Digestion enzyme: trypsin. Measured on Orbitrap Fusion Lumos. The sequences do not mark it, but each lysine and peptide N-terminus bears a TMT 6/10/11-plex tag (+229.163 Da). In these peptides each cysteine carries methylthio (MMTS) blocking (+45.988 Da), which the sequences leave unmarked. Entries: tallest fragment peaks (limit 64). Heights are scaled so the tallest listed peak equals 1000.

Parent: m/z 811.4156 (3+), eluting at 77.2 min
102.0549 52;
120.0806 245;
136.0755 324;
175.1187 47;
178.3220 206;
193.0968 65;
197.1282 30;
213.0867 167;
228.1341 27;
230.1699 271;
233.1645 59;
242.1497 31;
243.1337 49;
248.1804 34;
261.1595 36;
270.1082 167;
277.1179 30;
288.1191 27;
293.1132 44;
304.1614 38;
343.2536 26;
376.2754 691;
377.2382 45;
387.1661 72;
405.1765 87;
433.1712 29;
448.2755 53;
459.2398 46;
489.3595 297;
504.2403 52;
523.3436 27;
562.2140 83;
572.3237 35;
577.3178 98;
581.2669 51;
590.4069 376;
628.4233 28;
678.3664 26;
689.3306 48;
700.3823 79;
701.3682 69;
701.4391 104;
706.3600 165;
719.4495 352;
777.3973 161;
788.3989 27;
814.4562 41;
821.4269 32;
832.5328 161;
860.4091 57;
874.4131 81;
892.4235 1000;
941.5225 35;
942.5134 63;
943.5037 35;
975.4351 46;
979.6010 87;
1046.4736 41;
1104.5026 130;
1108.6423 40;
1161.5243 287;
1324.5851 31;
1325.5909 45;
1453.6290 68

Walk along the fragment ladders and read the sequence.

The 3+ precursor ion, m/z 811.4156, has neutral mass 2431.225 Da.

In the y series, reading runs from the C-terminus and begins at water plus a proton (19.018):
y1 376.2754: +357.2576 = K(+229.16)
y2 489.3595: +113.0841 = L/I
y3 590.4069: +101.0474 = T
y4 719.4495: +129.0426 = E
y5 832.5328: +113.0833 = L/I
y6 979.6010: +147.0682 = F
y7 1108.6423: +129.0413 = E
Last y -> MH+ (whole peptide): 1323.59 = a gap, not read here

Take a proton (1.007) as the start and read the b series from the N-terminus:
b1 377.2382: +376.2309 = F with the terminal +229.16
b2 448.2755: +71.0373 = A
b3 577.3178: +129.0423 = E
b4 706.3600: +129.0422 = E
b5 777.3973: +71.0373 = A
b6 892.4235: +115.0262 = D
b8 1104.5026: +212.0791 = a gap that could be D + P
b9 1161.5243: +57.0217 = G
b10 1324.5851: +163.0608 = Y
b11 1453.6290: +129.0439 = E

Together the steps give FAEEAD{212.0791}GYEFLETLK, with each open stretch written as its mass. L is written for L/I.

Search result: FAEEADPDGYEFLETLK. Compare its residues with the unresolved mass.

212.0791 = PD (calculated 212.080)
The peptide's calculated mass is 2431.220 Da.

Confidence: confident, 99%
Explained peaks: y1 376.2754 | y2 489.3595 | y3 590.4069 | y4 719.4495 | y5 832.5328 | y6 979.6010 | y7 1108.6423 | b1 377.2382 | b2 448.2755 | b3 577.3178 | b4 706.3600 | b5 777.3973 | b6 892.4235 | b8 1104.5026 | b9 1161.5243 | b10 1324.5851 | b11 1453.6290 | y4-H2O 701.4391 | b6-H2O 874.4131 | a4 678.3664 | internal DP 213.0867 | internal FL-CO 233.1645 | internal LE 243.1337 | internal FL 261.1595 | internal PDG 270.1082 | internal EF 277.1179 | internal YE 293.1132 | internal PDGY 433.1712 | internal PDGYE 562.2140 | imm(E) 102.0549 | imm(F) 120.0806 | imm(Y) 136.0755 | tag ion 230.1699 | b10 isotope 1325.5909